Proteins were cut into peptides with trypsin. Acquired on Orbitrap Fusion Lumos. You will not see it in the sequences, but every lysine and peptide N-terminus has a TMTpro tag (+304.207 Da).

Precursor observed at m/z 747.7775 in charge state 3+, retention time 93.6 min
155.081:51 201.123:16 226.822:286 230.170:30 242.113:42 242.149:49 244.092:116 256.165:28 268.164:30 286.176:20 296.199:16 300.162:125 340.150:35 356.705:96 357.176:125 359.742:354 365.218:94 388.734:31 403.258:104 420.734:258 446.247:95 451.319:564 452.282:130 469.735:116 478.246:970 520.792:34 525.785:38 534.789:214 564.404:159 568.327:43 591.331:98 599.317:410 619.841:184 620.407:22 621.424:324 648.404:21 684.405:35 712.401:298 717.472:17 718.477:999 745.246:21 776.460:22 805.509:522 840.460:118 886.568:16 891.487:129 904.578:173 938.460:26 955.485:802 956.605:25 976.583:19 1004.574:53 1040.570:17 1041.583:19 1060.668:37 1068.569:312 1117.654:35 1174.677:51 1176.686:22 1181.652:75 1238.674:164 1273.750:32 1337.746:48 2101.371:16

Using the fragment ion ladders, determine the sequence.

For the precursor at m/z 747.7775 in charge state 3+, the neutral mass is 2240.311 Da.

The y series goes from the C-terminus, and its starting value is water plus a proton (19.018):
y1 451.319: +432.301 = K(+304.21)
y2 564.404: +113.085 = L/I
y3 621.424: +57.020 = G
y4 718.477: +97.053 = P
y5 805.509: +87.032 = S
y6 904.578: +99.069 = V
y 1060.668: +156.090 = a gap consistent with R, or G + V
The last y ion falls 1180.65 short of MH+, which corresponds to unidentified residues

Reading from the N-terminal end, the b series starts at a proton (1.007):
b1 452.282: +451.275 = F with the terminal +304.21
b2 599.317: +147.035 = M(+15.99)
b3 712.401: +113.084 = L/I
b4 840.460: +128.059 = Q
b5 955.485: +115.025 = D
b6 1068.569: +113.084 = L/I
b7 1181.652: +113.083 = L/I
b8 1238.674: +57.022 = G
b9 1337.746: +99.072 = V

Match = FM[+15.9949]LQDLLGVVSPGLK, mass (calc.) = 2240.310 Da. These steps cannot tell L from I.

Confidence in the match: 99%
Assigned peaks: {"451.319": "y1", "564.404": "y2", "621.424": "y3", "718.477": "y4", "359.742": "y4^2+", "805.509": "y5", "403.258": "y5^2+", "904.578": "y6", "1060.668": "y8", "452.282": "b1", "599.317": "b2", "712.401": "b3", "840.460": "b4", "955.485": "b5", "1068.569": "b6", "1181.652": "b7", "1238.674": "b8", "1337.746": "b9", "886.568": "y6-H2O", "648.404": "b3-CH4SO", "776.460": "b4-CH4SO", "891.487": "b5-CH4SO", "938.460": "b5-NH3", "1004.574": "b6-CH4SO", "1117.654": "b7-CH4SO", "1174.677": "b8-CH4SO", "1273.750": "b9-CH4SO", "684.405": "a3", "1040.570": "a6", "155.081": "PG internal", "242.113": "SPG internal", "242.149": "LQ internal", "244.092": "QD internal", "256.165": "GVV internal", "268.164": "PGL internal", "286.176": "VVS internal", "357.176": "LQD internal"}